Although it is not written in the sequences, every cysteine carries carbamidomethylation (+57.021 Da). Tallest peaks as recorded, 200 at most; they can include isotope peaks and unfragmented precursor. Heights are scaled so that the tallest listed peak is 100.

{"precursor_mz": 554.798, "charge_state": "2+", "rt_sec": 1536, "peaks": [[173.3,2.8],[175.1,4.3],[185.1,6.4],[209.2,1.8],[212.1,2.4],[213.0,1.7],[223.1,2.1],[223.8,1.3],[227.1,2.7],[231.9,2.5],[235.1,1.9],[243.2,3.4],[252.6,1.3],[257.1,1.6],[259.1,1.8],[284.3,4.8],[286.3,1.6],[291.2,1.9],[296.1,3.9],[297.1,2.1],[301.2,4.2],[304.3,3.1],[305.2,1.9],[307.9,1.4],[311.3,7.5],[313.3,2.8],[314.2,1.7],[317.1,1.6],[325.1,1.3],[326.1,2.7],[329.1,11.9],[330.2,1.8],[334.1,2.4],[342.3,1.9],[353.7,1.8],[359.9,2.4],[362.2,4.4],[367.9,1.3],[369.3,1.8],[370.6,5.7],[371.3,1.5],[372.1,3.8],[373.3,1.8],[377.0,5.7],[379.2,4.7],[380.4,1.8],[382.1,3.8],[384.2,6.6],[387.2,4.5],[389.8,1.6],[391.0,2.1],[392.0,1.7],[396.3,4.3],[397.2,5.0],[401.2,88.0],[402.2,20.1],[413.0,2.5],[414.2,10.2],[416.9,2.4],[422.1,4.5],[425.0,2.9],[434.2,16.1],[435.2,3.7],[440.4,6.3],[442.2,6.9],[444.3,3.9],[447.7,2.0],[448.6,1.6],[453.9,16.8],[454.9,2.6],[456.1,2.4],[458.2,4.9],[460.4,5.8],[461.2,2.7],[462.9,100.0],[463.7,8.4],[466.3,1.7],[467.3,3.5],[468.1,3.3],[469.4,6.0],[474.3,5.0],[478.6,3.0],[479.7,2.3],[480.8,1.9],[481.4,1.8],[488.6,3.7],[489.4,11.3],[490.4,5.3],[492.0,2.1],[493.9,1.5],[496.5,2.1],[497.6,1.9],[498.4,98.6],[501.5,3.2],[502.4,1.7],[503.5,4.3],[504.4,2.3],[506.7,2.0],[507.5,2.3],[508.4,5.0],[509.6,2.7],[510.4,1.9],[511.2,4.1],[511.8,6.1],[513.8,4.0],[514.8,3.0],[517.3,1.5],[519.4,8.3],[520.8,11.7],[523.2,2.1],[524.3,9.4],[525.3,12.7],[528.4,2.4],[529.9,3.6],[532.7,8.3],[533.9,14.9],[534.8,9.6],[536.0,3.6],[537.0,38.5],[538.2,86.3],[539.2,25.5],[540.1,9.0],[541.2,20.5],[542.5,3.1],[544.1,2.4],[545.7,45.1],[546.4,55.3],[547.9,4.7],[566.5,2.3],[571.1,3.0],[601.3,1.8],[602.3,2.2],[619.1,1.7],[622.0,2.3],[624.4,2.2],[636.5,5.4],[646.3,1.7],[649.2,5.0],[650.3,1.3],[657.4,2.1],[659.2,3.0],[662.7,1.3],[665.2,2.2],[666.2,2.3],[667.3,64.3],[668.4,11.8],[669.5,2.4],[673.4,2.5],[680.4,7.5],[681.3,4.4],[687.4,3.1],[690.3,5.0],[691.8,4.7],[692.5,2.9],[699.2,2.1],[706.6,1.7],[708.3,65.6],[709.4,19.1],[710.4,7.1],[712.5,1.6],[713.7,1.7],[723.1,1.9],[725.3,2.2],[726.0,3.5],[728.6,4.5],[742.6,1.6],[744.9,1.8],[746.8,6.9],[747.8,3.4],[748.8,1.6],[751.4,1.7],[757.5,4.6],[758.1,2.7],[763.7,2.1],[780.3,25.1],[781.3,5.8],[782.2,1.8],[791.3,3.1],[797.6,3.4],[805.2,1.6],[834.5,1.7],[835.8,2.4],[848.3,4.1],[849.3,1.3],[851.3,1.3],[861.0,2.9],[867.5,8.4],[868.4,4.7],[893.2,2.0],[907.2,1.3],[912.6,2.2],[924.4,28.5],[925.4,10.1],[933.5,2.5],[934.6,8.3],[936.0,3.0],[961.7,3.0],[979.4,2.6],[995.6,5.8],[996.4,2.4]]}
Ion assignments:
462.9: y8++
498.4: y9++
401.2: y3
538.2: y4
708.3: b7
667.3: y5
545.7: parent-H2O++
924.4: y8
539.2: y4 13C
780.3: y6
402.2: y3 13C
709.4: b7 13C
434.2: y7++
329.1: b4
668.4: y5 13C
489.4: y9-H2O++
925.4: y8 13C
867.5: y7
934.6: b9
442.2: b5
185.1: b2
781.3: y6 13C
690.3: b7-H2O
868.4: y7 13C
175.1: y1
Proposed peptide: LAGSLEHPER
Assignment confidence: very strong
Mods: none
Molecular formula: C47H77N15O16
Calculated monoisotopic mass: 1107.5673 Da
Share of listed intensity explained: 52%
Bonds covered: 8 of 9
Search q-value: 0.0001
Measured neutral mass: 1107.581 Da
Order taken from the database: P8-E9

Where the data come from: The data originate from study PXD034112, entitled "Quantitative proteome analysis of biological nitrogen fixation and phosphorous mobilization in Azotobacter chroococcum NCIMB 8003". Conditions of this sample: organism: Azotobacter chroococcum; strain: NCIMB 8003; material: cells. The peptides come from proteins digested with trypsin. Mass spectrometer Orbitrap Fusion, fragmentation CID. Fragment tolerance: 0.5 m/z.